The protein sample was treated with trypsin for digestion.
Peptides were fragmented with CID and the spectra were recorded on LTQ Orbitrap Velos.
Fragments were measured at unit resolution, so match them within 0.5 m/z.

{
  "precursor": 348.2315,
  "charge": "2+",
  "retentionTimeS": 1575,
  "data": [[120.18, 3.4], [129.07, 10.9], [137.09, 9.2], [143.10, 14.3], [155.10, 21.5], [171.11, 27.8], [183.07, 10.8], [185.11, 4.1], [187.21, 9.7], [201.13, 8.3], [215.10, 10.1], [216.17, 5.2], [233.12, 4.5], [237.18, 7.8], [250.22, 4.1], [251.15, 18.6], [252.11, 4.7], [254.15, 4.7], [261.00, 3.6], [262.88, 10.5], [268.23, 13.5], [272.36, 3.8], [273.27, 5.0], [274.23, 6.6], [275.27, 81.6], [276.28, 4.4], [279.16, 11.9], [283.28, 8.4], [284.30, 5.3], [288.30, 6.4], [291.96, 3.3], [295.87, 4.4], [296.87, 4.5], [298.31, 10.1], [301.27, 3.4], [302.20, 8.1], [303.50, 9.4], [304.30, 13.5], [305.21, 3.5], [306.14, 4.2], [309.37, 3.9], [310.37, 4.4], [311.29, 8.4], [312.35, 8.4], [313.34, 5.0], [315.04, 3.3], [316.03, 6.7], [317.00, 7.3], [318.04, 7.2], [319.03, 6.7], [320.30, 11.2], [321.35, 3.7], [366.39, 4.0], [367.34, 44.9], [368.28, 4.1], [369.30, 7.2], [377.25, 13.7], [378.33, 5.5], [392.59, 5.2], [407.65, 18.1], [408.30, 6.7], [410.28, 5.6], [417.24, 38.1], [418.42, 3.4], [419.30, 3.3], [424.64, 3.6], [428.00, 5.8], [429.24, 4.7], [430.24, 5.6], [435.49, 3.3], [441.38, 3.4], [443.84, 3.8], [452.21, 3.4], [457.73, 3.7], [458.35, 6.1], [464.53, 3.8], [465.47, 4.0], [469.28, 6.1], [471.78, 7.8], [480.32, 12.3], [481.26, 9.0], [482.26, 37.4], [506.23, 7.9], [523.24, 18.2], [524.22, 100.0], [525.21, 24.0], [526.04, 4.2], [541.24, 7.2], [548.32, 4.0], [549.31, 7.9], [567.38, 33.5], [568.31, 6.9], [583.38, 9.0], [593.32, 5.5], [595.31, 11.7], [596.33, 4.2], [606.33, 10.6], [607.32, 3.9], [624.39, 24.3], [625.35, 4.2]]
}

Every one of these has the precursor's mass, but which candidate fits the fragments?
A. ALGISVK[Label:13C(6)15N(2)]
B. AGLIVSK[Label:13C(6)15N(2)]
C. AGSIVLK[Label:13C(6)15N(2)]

Selected: C, AGSIVLK[Label:13C(6)15N(2)]. Matching b and y ions: 6 for A, 7 for B and 12 for C.

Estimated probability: 99%
Fragment annotation:
  129.07 b2
  137.09 y1-H2O
  155.10 y1
  250.22 y2-H2O
  251.15 y2-NH3
  268.23 y2
  367.34 y3
  368.28 y3 iso1
  480.32 y4
  523.24 b6-H2O
  541.24 b6
  567.38 y5
  568.31 y5 iso1
  624.39 y6
  625.35 y6 iso1